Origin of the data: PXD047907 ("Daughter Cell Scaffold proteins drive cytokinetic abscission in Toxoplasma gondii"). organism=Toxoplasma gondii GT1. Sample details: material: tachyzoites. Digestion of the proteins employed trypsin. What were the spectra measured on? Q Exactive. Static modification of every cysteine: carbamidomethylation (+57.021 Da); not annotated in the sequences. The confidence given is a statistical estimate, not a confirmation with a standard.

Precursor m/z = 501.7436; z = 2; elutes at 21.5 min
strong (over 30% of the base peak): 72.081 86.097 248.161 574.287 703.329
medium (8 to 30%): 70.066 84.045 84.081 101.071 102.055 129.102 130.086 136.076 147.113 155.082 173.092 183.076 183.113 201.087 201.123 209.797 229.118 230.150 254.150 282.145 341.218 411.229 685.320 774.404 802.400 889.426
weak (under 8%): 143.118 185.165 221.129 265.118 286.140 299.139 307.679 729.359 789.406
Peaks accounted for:
- y1, 147.113
- y2, 248.161
- y4, 574.287
- y5, 703.329
- y6, 802.400
- b2, 201.087
- y1-H2O, 129.102
- y1-NH3, 130.086
- y2-H2O, 230.150
- y5-H2O, 685.320
- b2-H2O, 183.076
- b3-H2O, 282.145
- a1, 102.055
- a2, 173.092
- int. VE-CO, 201.123
- int. VE, 229.118
- int. YT, 265.118
- Imm-V, 72.081
- Imm-E-H2O, 84.045
- Imm-K-NH3, 84.081
- Imm-Y, 136.076
Proposed peptides:
  EAVEYYTK: 99%
Mods: none
Formula: C46H67N9O16
Precursor error: +2.1 ppm
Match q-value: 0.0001
From protein: Hexokinase (HXK, Q969A8)
Protein's organism: Toxoplasma gondii